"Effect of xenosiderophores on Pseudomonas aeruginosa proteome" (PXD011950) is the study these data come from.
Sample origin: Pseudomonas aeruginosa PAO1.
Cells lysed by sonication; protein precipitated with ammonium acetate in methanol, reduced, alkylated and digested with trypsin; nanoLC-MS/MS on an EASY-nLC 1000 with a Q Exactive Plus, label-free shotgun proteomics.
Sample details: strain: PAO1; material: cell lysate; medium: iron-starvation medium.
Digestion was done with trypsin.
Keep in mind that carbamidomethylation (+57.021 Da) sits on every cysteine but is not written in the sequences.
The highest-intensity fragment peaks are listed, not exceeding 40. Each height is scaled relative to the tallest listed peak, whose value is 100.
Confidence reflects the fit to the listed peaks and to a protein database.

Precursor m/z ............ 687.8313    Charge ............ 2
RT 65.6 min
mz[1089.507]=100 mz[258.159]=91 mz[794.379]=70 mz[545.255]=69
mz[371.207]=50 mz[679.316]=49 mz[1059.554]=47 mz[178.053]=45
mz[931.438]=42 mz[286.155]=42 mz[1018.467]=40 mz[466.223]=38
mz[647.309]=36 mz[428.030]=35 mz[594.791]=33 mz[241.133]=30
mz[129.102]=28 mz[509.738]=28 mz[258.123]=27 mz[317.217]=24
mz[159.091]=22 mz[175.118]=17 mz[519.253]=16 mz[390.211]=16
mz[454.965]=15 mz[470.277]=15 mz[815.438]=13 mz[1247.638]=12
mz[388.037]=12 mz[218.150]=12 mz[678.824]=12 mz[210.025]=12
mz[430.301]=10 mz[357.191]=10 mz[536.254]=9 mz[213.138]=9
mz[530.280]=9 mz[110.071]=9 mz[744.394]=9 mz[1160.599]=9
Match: WVASHFQEQSR
P(correct): 99%
Other contenders: none
Calculated monoisotopic mass: 1373.6476 Da
Mass error: +0.3 ppm
Share of listed intensity explained: 64%
Cleavages seen: 9 of 10
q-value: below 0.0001
Species: Pseudomonas aeruginosa
Order taken from the database: Q9-S10
Labelled peaks: immonium H = 110.071, immonium W = 159.091, y1 = 175.118, a2 = 258.159, b2 = 286.155, b3 = 357.191, y3 = 390.211, y7(2+) = 466.223, y8(2+) = 509.738, y4 = 519.253, y9-H2O(2+) = 536.254, y9(2+) = 545.255, y10(2+) = 594.791, y5 = 647.309, p-H2O(2+) = 678.824, p-NH3(2+) = 679.316, y6 = 794.379, y7 = 931.438, y8 = 1018.467, y9 = 1089.507